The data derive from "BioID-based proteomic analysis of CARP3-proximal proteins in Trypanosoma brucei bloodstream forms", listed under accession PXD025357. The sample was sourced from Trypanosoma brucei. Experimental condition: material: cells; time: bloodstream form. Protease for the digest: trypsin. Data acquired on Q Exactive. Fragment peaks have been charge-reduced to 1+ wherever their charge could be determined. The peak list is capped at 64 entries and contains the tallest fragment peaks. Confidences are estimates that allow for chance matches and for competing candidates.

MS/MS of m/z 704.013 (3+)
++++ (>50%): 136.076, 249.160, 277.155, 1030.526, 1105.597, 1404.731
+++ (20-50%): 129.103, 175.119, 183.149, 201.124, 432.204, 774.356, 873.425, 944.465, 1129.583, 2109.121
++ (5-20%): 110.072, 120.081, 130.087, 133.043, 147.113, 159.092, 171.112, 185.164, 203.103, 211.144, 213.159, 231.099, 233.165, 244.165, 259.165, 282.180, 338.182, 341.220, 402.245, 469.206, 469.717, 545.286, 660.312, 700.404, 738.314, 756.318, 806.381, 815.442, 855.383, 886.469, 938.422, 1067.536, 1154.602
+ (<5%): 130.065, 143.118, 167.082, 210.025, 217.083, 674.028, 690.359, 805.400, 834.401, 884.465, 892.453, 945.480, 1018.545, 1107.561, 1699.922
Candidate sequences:
1. ETHTSEAVTPIAVNDIPC[Carbamidomethyl]R: very high
Modifications: carbamidomethylation on C18 | Molecular formula: C88H144N26O32S | Intensity explained: 27% | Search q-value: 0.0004 | Organism: Trypanosoma brucei | Precursor neutral mass: 2109.017 Da | Stretches of unproven order: E1-T2, H3-T4, S5-A7, P10-I11, P17-C18
Peak labels:
ion	m/z
H immonium	110.072
C(cam) immonium	133.043
y_1	175.119
a_2	203.103
b_2	231.099
int. PIA	282.180
y_3	432.204
b_4	469.206
b_9-H2O++	469.717
y_4	545.286
y_5	660.312
b_7-H2O	738.314
b_7	756.318
y_6	774.356
b_8	855.383
y_7	873.425
b_9-H2O	938.422
y_8	944.465
y_10	1154.602